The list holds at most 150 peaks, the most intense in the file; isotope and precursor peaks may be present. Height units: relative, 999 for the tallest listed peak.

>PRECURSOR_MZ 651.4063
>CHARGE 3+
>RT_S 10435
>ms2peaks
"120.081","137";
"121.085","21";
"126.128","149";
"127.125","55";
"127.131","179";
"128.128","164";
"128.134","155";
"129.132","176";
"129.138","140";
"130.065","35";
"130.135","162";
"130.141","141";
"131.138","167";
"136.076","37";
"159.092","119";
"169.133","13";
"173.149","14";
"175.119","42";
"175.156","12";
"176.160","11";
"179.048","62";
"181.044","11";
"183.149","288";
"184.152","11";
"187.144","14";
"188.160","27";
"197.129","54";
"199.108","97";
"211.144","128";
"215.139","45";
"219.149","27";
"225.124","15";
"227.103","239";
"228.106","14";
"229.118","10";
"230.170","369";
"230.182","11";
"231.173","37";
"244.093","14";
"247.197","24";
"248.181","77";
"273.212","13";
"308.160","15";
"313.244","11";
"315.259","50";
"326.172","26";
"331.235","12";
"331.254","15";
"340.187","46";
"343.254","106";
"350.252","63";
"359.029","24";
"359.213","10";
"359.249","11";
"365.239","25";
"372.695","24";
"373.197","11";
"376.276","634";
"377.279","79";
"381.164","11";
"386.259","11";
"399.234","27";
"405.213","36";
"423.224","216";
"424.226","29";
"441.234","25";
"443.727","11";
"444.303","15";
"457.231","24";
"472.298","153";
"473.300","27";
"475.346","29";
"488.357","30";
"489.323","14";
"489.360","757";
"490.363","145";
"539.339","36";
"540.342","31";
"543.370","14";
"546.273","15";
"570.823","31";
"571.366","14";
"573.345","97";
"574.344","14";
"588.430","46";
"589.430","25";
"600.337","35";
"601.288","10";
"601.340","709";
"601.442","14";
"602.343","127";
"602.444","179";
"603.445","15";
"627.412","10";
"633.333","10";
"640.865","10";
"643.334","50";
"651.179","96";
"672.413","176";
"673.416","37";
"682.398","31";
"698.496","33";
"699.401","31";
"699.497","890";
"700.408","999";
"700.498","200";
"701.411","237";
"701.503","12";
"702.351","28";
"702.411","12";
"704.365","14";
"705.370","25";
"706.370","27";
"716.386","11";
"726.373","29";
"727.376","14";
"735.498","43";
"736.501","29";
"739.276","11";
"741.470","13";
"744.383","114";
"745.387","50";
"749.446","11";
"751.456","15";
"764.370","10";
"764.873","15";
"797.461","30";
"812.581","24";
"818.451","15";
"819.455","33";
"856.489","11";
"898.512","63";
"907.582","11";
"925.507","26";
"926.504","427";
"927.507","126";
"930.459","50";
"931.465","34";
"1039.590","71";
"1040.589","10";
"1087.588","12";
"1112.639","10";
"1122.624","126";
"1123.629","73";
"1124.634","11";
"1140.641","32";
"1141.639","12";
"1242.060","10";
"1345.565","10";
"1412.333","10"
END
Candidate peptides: {"(+229.16)-IEEVPELTLPIIK(+229.16)": "99%"}
PTMs: a TMT 6/10/11-plex tag on the N-terminus and a TMT 6/10/11-plex tag on K13
Chemical formula: C86[13C]8H160N16[15N]2O25
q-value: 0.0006
Protein's organism: Homo sapiens
Observed mass: 1951.197 Da
Order not shown by the fragments: none
Fragment assignments: 376.276 y1 +K(+229.16), 489.360 y2 +I, 602.444 y3 +I, 699.497 y4 +P, 350.252 y4²⁺, 812.581 y5 +L, 343.254 b1 +(+229.16)-I, 472.298 b2 +E, 601.340 b3 +E, 700.408 b4 +V, 797.461 b5 +P, 926.504 b6 +E, 1039.590 b7 +L, 1140.641 b8 +T, 359.249 y1-NH3, 682.398 b4-H2O, 1122.624 b8-H2O, 315.259 a1, 444.303 a2, 573.345 a3, 672.413 a4, 898.512 a6, 1112.639 a8, 169.133 internal VP-CO, 183.149 internal LP-CO, 187.144 internal LT-CO, 197.129 internal VP, 199.108 internal PE-CO, 211.144 internal LP, 215.139 internal LT, 227.103 internal PE, 229.118 internal EV, 308.160 internal EVP-H2O, 326.172 internal EVP, 340.187 internal PEL, 441.234 internal PELT, 230.170 tag ion, 126.128 reporter ion, 127.125 reporter ion, 127.131 reporter ion, 128.128 reporter ion, 128.134 reporter ion, 129.132 reporter ion, 129.138 reporter ion, 130.135 reporter ion, 130.141 reporter ion, 131.138 reporter ion, 184.152 internal LP-CO isotope, 228.106 internal PE isotope, 231.173 tag ion isotope, 377.279 y1 isotope, 473.300 b2 isotope, 490.363 y2 isotope, 574.344 a3 isotope, 602.343 b3 isotope, 603.445 y3 isotope, 673.416 a4 isotope, 700.498 y4 isotope, 701.411 b4 isotope, 701.503 y4 2nd isotope, 702.411 b4 2nd isotope, 927.507 b6 isotope, 1040.589 b7 isotope, 1123.629 b8-H2O isotope, 1124.634 b8-H2O 2nd isotope, 1141.639 b8 isotope

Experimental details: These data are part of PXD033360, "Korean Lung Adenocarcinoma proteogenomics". The sample was prepared from Homo sapiens. The sample: material: lung tissue; clinical group: never-smoker lung adenocarcinoma without EGFR or ALK alteration; extract: tryptic peptides, high-pH reversed-phase fraction, global proteome; fraction: 2. Proteolytic enzyme: trypsin. Spectra were recorded on Q Exactive using HCD fragmentation.